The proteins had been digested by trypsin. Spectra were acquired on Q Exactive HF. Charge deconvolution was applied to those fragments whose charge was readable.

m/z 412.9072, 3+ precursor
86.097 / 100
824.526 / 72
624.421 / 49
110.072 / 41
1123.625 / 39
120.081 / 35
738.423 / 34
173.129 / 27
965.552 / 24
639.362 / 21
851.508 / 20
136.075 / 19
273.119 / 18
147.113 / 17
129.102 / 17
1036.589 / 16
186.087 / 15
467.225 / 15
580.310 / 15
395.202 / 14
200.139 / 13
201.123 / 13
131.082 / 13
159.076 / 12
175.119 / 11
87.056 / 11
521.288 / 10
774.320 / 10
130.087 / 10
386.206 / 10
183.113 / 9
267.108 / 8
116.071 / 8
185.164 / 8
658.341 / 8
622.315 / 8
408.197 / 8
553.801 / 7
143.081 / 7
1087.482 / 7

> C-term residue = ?
Lysine, K.

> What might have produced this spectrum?
LSANIVNHQLK [near certain]

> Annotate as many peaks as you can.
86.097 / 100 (Imm-L/I)
824.526 / 72 (n/a)
624.421 / 49 (n/a)
110.072 / 41 (Imm-H)
1123.625 / 39 (y10)
120.081 / 35 (n/a)
738.423 / 34 (y6)
173.129 / 27 (a2)
965.552 / 24 (y8)
639.362 / 21 (y5)
851.508 / 20 (y7)
136.075 / 19 (n/a)
273.119 / 18 (internal-SAN)
147.113 / 17 (y1)
129.102 / 17 (y1-H2O)
1036.589 / 16 (y9)
186.087 / 15 (internal-AN)
467.225 / 15 (n/a)
580.310 / 15 (n/a)
395.202 / 14 (n/a)
200.139 / 13 (n/a)
201.123 / 13 (b2)
131.082 / 13 (internal-SA-CO)
159.076 / 12 (internal-SA)
175.119 / 11 (n/a)
87.056 / 11 (Imm-N)
521.288 / 10 (n/a)
774.320 / 10 (n/a)
130.087 / 10 (y1-NH3)
386.206 / 10 (b4)
183.113 / 9 (b2-H2O)
267.108 / 8 (n/a)
116.071 / 8 (n/a)
185.164 / 8 (n/a)
658.341 / 8 (n/a)
622.315 / 8 (n/a)
408.197 / 8 (n/a)
553.801 / 7 (y10-NH3++)
143.081 / 7 (n/a)
1087.482 / 7 (n/a)

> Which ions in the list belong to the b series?
b2 and b4.

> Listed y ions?
y1, y5, y6, y7, y8, y9 and y10.

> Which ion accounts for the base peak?
Peak at m/z 86.097, assigned Imm-L/I: the immonium ion of leucine or isoleucine.